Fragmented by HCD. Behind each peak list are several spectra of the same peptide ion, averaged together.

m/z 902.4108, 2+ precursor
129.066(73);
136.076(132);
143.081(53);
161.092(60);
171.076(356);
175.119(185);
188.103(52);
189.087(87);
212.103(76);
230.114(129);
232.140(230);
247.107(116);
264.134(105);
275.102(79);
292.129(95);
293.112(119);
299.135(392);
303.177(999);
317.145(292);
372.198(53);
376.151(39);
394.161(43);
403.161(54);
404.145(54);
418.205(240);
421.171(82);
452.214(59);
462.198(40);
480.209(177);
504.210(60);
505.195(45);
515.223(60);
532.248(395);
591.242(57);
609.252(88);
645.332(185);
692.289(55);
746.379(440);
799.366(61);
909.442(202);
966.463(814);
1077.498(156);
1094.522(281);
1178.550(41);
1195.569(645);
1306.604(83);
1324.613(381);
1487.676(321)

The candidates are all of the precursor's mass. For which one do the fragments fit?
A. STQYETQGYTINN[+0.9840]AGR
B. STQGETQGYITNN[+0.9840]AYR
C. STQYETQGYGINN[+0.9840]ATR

The answer is STQYETQGYTINN[+0.9840]AGR, option A. Count of matched b and y ions: 17 for A, 4 for B and 12 for C.

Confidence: 99%
Marked peaks: 175.12 [y1 +R], 232.14 [y2 +G], 303.18 [y3 +A], 418.21 [y4 +N[+0.9840]], 532.25 [y5 +N], 645.33 [y6 +I], 746.38 [y7 +T], 909.44 [y8 +Y], 966.46 [y9 +G], 1094.52 [y10 +Q], 1195.57 [y11 +T], 1324.61 [y12 +E], 1487.68 [y13 +Y], 189.09 [b2 +ST], 317.15 [b3 +Q], 480.21 [b4 +Y], 609.25 [b5 +E], 515.22 [y5-NH3], 1077.50 [y10-NH3], 1178.55 [y11-NH3], 1306.60 [y12-H2O], 799.37 [y14-H2O++], 171.08 [b2-H2O], 299.14 [b3-H2O], 462.20 [b4-H2O], 591.24 [b5-H2O], 692.29 [b6-H2O], 161.09 [a2], 452.21 [a4], 129.07 [int AG], 212.10 [int TQ-H2O], 230.11 [int TQ], 264.13 [int QY-CO], 275.10 [int YE-H2O], 292.13 [int QY], 293.11 [int YE], 376.15 [int YET-H2O], 394.16 [int YET], 403.16 [int QYE-H2O], 421.17 [int QYE], 136.08 [immonium Y]